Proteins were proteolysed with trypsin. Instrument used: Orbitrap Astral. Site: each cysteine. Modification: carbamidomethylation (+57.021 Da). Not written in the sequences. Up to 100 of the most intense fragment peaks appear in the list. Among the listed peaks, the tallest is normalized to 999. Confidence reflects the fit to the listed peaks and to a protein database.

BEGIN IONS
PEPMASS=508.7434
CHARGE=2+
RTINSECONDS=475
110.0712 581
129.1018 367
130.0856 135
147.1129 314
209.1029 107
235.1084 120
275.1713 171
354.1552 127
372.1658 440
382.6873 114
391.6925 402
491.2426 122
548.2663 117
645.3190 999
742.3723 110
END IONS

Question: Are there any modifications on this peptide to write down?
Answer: The answer is no.

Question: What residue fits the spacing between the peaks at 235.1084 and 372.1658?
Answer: Peak-to-peak difference 137.0574; matches histidine (H), residue mass 137.0589.

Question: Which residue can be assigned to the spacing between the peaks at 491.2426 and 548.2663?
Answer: The interval measures 57.0237 and matches glycine (G), residue mass 57.0215.

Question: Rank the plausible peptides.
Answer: YAHPGTDGAK [99%]

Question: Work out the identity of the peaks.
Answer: 645.3190: y7, 110.0712: Imm-H, 372.1658: b3, 391.6925: y8^2, 129.1018: y1-H2O, 147.1129: y1, 275.1713: y3, 130.0856: y1-NH3, 354.1552: b3-H2O, 491.2426: y5, 235.1084: b2, 548.2663: y6, 382.6873: y8-H2O^2, 209.1029: int. AH